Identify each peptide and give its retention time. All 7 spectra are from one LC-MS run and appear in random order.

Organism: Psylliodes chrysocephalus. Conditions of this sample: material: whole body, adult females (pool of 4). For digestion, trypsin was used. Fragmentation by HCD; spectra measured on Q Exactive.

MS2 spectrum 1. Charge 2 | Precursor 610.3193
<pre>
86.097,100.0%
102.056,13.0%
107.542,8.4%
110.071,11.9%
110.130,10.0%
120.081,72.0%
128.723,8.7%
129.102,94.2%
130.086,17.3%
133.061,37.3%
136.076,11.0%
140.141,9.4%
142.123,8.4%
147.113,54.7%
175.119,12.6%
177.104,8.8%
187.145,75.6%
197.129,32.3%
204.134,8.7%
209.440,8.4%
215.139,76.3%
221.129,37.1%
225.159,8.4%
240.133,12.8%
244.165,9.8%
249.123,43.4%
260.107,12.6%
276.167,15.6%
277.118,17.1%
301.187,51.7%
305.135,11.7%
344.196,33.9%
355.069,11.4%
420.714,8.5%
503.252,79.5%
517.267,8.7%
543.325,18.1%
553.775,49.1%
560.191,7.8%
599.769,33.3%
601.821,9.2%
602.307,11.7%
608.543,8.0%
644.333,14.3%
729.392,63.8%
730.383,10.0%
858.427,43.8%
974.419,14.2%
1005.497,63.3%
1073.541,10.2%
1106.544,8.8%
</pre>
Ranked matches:
1. ITFEAN[Deamidated]NKPGK (good, 95%)
Peak annotations:
ion	m/z
L/I immonium	86.097
E immonium	102.056
F immonium	120.081
y1-18	129.102
y1-17	130.086
y1	147.113
a2	187.145
b2-18	197.129
y2	204.134
b2	215.139
int(TF-28)	221.129
int(TF)	249.123
int(FE)	277.118
y3	301.187
b3-18	344.196
y8-18^2	420.714
y9^2	503.252
y5	543.325
y10^2	553.775
y7	729.392
y8	858.427
y9	1005.497
y10	1106.544
Eluted at 17.4 min

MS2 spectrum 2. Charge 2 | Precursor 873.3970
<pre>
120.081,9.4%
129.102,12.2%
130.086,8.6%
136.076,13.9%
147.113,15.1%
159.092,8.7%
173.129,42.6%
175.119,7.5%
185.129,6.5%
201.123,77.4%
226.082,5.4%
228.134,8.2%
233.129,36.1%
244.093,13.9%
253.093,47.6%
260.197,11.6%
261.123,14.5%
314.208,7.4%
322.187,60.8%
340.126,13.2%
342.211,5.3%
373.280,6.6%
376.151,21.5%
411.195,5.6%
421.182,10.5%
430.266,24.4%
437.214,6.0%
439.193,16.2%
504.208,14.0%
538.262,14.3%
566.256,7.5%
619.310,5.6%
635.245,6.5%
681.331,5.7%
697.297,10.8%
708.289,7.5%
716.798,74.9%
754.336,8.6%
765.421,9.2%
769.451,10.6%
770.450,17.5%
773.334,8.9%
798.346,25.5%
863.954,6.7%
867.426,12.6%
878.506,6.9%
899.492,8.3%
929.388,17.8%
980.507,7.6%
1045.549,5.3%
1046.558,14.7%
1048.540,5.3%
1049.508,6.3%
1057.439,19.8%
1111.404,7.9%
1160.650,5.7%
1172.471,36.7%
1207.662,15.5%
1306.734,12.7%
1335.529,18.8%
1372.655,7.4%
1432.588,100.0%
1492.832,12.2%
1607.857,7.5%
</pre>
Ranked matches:
1. SLIPYDQMTMEDFR (firm, 99%)
Peak annotations:
ion	m/z
F immonium	120.081
Y immonium	136.076
a2	173.129
y1	175.119
b2	201.123
int(PY-28)	233.129
int(DQ)	244.093
int(PY)	261.123
b3	314.208
y2	322.187
int(PYD)	376.151
y3	437.214
int(PYDQ)	504.208
y4	566.256
int(PYDQM)	635.245
y5	697.297
y11-17^2	708.289
y11^2	716.798
y12^2	773.334
y6	798.346
y7	929.388
y8	1057.439
y9	1172.471
y10	1335.529
y11	1432.588
Eluted at 66.0 min

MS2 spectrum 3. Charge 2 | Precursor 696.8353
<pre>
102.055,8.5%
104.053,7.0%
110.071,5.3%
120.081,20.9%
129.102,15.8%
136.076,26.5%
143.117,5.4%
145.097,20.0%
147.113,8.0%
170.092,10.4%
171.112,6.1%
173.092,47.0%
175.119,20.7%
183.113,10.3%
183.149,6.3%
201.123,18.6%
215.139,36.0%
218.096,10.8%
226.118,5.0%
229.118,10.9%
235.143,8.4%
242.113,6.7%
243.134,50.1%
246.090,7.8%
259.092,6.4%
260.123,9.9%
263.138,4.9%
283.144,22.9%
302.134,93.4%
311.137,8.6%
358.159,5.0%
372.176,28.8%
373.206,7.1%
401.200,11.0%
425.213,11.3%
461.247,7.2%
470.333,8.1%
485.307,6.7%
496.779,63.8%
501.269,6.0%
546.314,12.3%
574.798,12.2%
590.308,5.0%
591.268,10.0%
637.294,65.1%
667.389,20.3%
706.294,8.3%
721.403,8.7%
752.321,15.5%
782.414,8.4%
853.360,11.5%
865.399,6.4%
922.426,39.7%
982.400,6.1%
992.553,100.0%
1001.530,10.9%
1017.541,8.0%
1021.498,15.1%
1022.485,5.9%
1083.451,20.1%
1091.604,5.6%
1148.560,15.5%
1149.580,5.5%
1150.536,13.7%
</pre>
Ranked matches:
1. LEEVGLDPDSYR (firm, 99%)
Peak annotations:
ion	m/z
E immonium	102.055
Y immonium	136.076
y1	175.119
a2	215.139
b2	243.134
int(EEV)	358.159
b3	372.176
y3	425.213
y5	637.294
y6	752.321
y7	865.399
y8	922.426
y9	1021.498
y10	1150.536
Eluted at 40.8 min

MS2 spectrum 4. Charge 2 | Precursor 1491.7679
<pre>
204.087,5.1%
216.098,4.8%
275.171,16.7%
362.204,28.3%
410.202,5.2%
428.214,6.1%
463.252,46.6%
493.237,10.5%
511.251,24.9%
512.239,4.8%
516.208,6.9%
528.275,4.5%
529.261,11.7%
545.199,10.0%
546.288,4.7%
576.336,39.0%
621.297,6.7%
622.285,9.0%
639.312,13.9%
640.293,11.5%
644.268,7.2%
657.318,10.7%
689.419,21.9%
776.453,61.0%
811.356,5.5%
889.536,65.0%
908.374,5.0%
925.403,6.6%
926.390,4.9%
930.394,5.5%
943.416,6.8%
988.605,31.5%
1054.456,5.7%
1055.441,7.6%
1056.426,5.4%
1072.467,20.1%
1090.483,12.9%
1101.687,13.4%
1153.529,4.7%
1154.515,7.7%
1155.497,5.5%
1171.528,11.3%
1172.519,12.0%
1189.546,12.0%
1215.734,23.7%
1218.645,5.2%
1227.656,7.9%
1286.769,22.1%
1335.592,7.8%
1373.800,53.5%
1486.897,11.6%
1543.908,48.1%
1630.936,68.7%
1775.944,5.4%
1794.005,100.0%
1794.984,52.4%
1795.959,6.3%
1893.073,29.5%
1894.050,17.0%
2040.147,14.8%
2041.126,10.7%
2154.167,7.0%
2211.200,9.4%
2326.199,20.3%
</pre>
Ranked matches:
1. ELANTQN[Deamidated]GNFVYSGLSANLVLSLLTSGAK (good, 95%)
Peak annotations:
ion	m/z
int(NT)	216.098
y3	275.171
y4	362.204
b4-18	410.202
b4	428.214
y5	463.252
b5-18	511.251
b5-17	512.239
b5	529.261
y6	576.336
b6-18	639.312
b6-17	640.293
b6	657.318
y7	689.419
y8	776.453
b8-18	811.356
y9	889.536
b9-18	925.403
b9-17	926.390
b9	943.416
y10	988.605
b10-18	1072.467
b10	1090.483
y11	1101.687
b11-18	1171.528
b11-17	1172.519
b11	1189.546
y12	1215.734
y24-18^2	1218.645
y24^2	1227.656
y13	1286.769
b12-17	1335.592
y14	1373.800
y15	1486.897
y16	1543.908
y17	1630.936
y18	1794.005
y19	1893.073
y20	2040.147
y21	2154.167
y22	2211.200
Eluted at 93.1 min

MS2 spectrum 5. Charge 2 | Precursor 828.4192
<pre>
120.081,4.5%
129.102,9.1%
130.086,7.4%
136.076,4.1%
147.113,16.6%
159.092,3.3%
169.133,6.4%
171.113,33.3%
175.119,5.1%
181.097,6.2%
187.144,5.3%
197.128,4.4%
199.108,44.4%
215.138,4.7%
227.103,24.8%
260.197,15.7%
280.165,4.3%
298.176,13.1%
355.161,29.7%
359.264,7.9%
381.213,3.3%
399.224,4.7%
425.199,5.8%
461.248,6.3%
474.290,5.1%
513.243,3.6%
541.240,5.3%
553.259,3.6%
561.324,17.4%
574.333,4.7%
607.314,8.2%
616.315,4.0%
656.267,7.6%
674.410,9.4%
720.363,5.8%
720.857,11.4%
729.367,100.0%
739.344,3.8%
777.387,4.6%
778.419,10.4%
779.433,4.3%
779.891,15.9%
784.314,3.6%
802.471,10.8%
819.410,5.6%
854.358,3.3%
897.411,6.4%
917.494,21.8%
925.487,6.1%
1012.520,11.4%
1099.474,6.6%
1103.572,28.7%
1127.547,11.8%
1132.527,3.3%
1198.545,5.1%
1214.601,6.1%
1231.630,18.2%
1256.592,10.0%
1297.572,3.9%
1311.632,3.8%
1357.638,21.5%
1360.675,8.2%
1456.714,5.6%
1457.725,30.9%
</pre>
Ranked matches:
1. PTPEQWDQISDVIK (firm, 99%)
Peak annotations:
ion	m/z
y1-18	129.102
y1-17	130.086
y1	147.113
W immonium	159.092
a2	171.113
b2-18	181.097
b2	199.108
int(PE)	227.103
y2	260.197
int(PEQ)	355.161
y3	359.264
b4	425.199
y4	474.290
int(PEQW)	541.240
b5	553.259
y5	561.324
y10-18^2	607.314
y10^2	616.315
int(PEQWD)	656.267
y6	674.410
y12-18^2	720.363
y12-17^2	720.857
y12^2	729.367
b6	739.344
y13^2	779.891
y7	802.471
parent-18^2	819.410
y8	917.494
y9	1103.572
y10-17	1214.601
y10	1231.630
b11	1297.572
y11	1360.675
y12	1457.725
Eluted at 57.0 min

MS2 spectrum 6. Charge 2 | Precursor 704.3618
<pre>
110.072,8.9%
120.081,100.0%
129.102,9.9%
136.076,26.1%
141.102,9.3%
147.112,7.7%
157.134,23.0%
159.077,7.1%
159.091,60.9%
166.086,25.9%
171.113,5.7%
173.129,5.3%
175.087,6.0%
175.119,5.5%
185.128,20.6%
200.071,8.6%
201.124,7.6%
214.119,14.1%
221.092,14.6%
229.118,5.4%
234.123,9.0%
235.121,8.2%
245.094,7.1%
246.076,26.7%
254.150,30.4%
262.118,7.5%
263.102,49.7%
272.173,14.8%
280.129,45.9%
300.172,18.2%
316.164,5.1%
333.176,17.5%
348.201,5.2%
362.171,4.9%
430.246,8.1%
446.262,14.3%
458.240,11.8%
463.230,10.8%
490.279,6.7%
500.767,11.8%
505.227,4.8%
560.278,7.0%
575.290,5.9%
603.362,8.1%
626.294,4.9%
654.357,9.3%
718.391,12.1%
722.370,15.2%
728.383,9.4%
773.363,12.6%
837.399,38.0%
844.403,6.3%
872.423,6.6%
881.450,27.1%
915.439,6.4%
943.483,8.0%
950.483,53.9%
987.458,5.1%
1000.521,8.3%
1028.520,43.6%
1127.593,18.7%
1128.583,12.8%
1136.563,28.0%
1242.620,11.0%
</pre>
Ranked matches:
1. ASLWLDFEIGEK (firm, 99%)
Peak annotations:
ion	m/z
F immonium	120.081
y1-18	129.102
y1	147.112
b2	159.077
W immonium	159.091
b3-18	254.150
y3	333.176
a4	430.246
y4	446.262
b4	458.240
int(LDFE)	505.227
y9-17^2	560.278
y6	722.370
y7	837.399
y8	950.483
y9	1136.563
Eluted at 72.3 min

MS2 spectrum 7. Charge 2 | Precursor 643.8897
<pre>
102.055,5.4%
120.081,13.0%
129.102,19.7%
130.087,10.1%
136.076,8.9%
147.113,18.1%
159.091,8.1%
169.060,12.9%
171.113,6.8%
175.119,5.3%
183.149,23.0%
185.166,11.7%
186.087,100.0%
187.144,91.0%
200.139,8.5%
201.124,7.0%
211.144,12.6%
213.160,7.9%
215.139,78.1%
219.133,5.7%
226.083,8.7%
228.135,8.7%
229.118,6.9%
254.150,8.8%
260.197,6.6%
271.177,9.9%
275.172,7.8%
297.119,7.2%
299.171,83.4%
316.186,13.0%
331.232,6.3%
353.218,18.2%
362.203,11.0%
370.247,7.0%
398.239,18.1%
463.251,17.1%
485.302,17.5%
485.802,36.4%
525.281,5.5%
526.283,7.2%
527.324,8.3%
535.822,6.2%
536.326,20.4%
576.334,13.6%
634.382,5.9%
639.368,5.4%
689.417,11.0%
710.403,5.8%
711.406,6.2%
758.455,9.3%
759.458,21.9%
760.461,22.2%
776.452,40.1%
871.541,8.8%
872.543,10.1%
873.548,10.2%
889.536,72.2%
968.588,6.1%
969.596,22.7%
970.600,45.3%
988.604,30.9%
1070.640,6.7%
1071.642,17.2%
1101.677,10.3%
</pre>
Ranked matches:
1. ANLVLSLLTSGAK (firm, 99%)
Peak annotations:
ion	m/z
y1-18	129.102
y1-17	130.087
y1	147.113
b2-17	169.060
int(LV-28)	185.166
b2	186.087
int(LT-28)	187.144
y2-18	200.139
y2-17	201.124
int(LV)	213.160
int(LT)	215.139
int(NL)	228.135
a3	271.177
y3	275.172
b3	299.171
y4	362.203
a4	370.247
b4	398.239
y5	463.251
y10-18^2	485.802
y6	576.334
y7	689.417
y8	776.452
y9	889.536
y10-18	970.600
y10	988.604
Eluted at 68.0 min